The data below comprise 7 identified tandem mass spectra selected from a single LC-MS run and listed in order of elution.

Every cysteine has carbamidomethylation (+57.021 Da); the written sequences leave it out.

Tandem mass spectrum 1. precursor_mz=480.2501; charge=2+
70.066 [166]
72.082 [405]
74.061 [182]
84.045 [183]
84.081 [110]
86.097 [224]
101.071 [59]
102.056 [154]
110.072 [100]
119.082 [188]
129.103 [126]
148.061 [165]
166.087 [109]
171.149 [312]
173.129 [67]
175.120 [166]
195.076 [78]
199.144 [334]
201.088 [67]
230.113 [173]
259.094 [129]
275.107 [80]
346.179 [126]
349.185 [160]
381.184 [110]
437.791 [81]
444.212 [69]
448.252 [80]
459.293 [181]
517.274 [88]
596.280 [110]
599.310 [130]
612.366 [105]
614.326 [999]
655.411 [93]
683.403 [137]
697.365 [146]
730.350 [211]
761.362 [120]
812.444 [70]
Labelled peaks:
m/z 175.120: y1 +R
m/z 517.274: y5
m/z 614.326: y6 +P
m/z 761.362: y7 +M[Oxidation]
m/z 381.184: y7++
m/z 199.144: b2 +VV
m/z 346.179: b3 +M[Oxidation]
m/z 697.365: y7-CH4SO
m/z 349.185: y7-CH4SO++
m/z 171.149: a2
m/z 448.252: precursor-CH4SO++
m/z 70.066: imm. P
m/z 72.082: imm. V
Best hit: VVM[Oxidation]PSSPAR
Probability correct: 0.95
Alternative assignments: none close
Precursor mass error: -5.2 ppm

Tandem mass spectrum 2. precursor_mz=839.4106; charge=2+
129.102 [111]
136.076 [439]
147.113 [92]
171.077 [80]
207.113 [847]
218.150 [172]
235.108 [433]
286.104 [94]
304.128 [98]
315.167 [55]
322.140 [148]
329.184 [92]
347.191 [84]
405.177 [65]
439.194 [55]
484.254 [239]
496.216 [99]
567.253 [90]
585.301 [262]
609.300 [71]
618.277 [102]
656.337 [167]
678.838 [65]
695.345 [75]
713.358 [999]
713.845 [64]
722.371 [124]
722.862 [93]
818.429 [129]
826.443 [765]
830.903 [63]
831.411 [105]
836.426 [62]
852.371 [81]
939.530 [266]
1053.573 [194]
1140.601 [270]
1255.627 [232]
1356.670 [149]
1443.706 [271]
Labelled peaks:
m/z 147.113: y1 +K
m/z 218.150: y2 +A
m/z 347.191: y3 +E
m/z 484.254: y4 +H
m/z 585.301: y5 +T
m/z 656.337: y6 +A
m/z 713.358: y7 +G
m/z 826.443: y8 +L
m/z 939.530: y9 +L
m/z 1053.573: y10 +N
m/z 1140.601: y11 +S
m/z 1255.627: y12 +D
m/z 1356.670: y13 +T
m/z 678.838: y13++
m/z 1443.706: y14 +S
m/z 235.108: b2 +AY
m/z 322.140: b3 +S
m/z 852.371: b8
m/z 129.102: y1-H2O
m/z 329.184: y3-H2O
m/z 695.345: y7-H2O
m/z 713.845: y14-NH3++
m/z 304.128: b3-H2O
m/z 405.177: b4-H2O
m/z 207.113: a2
m/z 830.903: precursor-NH3++
m/z 315.167: int. SNL
m/z 439.194: int. ATHE
m/z 136.076: imm. Y
m/z 831.411: precursor-NH3++ isotope
Best hit: AYSTDSNLLGATHEAK
Probability correct: 0.99
Alternative assignments: none close
Precursor mass error: +3.6 ppm

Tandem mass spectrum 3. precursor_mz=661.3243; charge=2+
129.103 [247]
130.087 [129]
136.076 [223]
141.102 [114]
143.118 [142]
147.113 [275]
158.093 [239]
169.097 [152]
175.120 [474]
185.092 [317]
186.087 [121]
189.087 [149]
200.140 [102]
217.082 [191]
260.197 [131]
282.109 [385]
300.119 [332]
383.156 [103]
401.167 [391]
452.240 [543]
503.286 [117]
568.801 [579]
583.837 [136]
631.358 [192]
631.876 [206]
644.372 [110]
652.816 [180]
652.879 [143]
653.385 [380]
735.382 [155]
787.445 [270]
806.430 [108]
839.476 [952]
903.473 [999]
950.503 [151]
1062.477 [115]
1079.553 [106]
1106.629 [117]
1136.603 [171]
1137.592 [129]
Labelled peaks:
m/z 175.120: y1 +R
m/z 735.382: y7
m/z 903.473: y9 +PA
m/z 452.240: y9++
m/z 217.082: b2 +DT
m/z 158.093: y1-NH3
m/z 839.476: y9-CH4SO
m/z 300.119: b3-H2O
m/z 401.167: b4-H2O
m/z 189.087: a2
m/z 652.816: precursor-NH3++
Best hit: DTTTPAAM[Oxidation]AASLR
Probability correct: 0.90
Alternative assignments: none close
Precursor mass error: -0.2 ppm
Probable second peptide in the scan: QDEYGVQSQLR (2+), giving y5 631.358, y7 787.445, y8 950.503, y9 1079.553

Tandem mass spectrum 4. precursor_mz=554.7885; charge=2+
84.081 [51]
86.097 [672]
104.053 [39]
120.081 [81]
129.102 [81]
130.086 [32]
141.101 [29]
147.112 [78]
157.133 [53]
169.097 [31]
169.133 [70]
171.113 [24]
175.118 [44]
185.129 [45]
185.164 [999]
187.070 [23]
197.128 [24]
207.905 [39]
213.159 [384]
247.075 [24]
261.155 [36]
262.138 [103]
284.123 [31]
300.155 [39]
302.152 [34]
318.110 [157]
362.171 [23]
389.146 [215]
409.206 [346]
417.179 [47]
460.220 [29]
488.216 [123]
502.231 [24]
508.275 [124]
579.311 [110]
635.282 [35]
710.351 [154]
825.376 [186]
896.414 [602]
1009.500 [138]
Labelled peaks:
m/z 147.112: y1 +K
m/z 262.138: y2 +D
m/z 409.206: y3 +F
m/z 508.275: y4 +V
m/z 579.311: y5 +A
m/z 710.351: y6 +M
m/z 825.376: y7 +D
m/z 896.414: y8 +A
m/z 1009.500: y9 +L
m/z 213.159: b2 +VL
m/z 129.102: y1-H2O
m/z 130.086: y1-NH3
m/z 185.164: a2
m/z 157.133: int. LA-CO
m/z 171.113: int. AV
m/z 185.129: int. LA
m/z 187.070: int. AD
m/z 247.075: int. DM
m/z 300.155: int. LAD
m/z 302.152: int. MAV
m/z 318.110: int. ADM
m/z 362.171: int. VFD
m/z 389.146: int. ADMA
m/z 417.179: int. DMAV
m/z 84.081: imm. K-NH3
m/z 86.097: imm. L/I
m/z 104.053: imm. M
m/z 120.081: imm. F
Best hit: VLADMAVFDK
Probability correct: 0.99
Alternative assignments: none close
Precursor mass error: -0.9 ppm

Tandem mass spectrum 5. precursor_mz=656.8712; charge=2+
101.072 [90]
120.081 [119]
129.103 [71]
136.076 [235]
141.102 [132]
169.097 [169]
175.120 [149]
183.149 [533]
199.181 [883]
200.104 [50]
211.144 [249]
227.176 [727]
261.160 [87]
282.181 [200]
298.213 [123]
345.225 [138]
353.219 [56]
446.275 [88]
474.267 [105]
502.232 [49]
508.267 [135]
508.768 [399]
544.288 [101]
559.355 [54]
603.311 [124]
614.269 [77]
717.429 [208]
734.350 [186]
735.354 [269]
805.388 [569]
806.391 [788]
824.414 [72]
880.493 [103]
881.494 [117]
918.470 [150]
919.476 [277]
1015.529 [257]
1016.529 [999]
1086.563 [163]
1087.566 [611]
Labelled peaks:
m/z 175.120: y1 +R
m/z 345.225: y3 +GL
m/z 474.267: y4 +E
m/z 603.311: y5 +E
m/z 734.350: y6 +M
m/z 805.388: y7 +A
m/z 918.470: y8 +I
m/z 1015.529: y9 +P
m/z 508.267: y9++
m/z 1086.563: y10 +A
m/z 227.176: b2 +LI
m/z 298.213: b3 +A
m/z 199.181: a2
m/z 282.181: int. IAP
m/z 353.219: int. APIA
Best hit: LIAPIAMEEGLR
Probability correct: 0.99
Alternative assignments: none close
Precursor mass error: +4.4 ppm

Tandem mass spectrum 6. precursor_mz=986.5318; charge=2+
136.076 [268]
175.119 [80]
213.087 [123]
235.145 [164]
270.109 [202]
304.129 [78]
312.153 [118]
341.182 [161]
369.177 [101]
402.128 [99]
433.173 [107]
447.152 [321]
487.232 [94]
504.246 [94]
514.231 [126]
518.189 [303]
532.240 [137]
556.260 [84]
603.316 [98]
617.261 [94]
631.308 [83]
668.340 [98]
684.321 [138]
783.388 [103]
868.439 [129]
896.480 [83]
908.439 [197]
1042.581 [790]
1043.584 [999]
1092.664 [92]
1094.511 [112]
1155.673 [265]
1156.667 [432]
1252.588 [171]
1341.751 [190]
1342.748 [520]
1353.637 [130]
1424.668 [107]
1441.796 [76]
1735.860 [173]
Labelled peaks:
m/z 1042.581: y9
m/z 1155.673: y10 +L
m/z 1341.751: y11 +W
m/z 532.240: b5
m/z 631.308: b6 +V
m/z 514.231: b5-H2O
m/z 235.145: a2
m/z 504.246: a5
m/z 603.316: a6
m/z 270.109: int. GPD
m/z 369.177: int. GPDV
m/z 433.173: int. YGPD
m/z 556.260: int. PDETL
m/z 684.321: int. PDETLQ
m/z 136.076: imm. Y
m/z 1043.584: y9 isotope
Best hit: VYGPDVWLPDETLQVLK
Probability correct: 0.90
Alternative assignments: none close
Precursor mass error: +7.0 ppm

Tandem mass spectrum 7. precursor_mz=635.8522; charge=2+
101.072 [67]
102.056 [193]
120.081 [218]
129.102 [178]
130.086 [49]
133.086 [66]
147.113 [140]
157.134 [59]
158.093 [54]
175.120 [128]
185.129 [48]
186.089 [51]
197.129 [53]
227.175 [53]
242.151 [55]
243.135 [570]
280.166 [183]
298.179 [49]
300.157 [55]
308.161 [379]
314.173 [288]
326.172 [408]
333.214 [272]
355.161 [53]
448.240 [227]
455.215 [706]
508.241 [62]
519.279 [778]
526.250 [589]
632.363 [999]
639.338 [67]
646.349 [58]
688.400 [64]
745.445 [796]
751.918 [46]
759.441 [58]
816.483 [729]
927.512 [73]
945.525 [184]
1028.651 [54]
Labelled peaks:
m/z 147.113: y1 +K
m/z 333.214: y3 +SV
m/z 448.240: y4 +D
m/z 519.279: y5 +A
m/z 632.363: y6 +L
m/z 745.445: y7 +L
m/z 816.483: y8 +A
m/z 945.525: y9 +E
m/z 326.172: b3 +[Gln->pyro-Glu]-QTL
m/z 455.215: b4 +E
m/z 526.250: b5 +A
m/z 639.338: b6 +L
m/z 129.102: y1-H2O
m/z 130.086: y1-NH3
m/z 927.512: y9-H2O
m/z 308.161: b3-H2O
m/z 508.241: b5-H2O
m/z 298.179: a3
m/z 157.134: int. AL-CO
m/z 185.129: int. AL
m/z 227.175: int. LL
m/z 243.135: int. LE
m/z 300.157: int. LAD
m/z 314.173: int. LEA
m/z 101.072: imm. Q
m/z 102.056: imm. E
Best hit: [Gln->pyro-Glu]-QTLEALLADSVK
Probability correct: 0.99
Alternative assignments: none close
Precursor mass error: +6.5 ppm

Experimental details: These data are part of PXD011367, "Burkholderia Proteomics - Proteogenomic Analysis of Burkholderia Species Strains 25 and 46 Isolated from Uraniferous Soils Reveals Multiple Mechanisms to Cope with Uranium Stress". In terms of species, the sample is from Burkholderia sp. H5.7(2011). Recorded for this sample: strain: SRS-46; genome: SAMN08567954; material: cells; treatment: untreated (no uranium); dose: 0 µM uranium; time: 1 day; medium: 4 M medium with 0.04% yeast extract. The proteins underwent trypsin digestion. The peptides were measured on Q Exactive.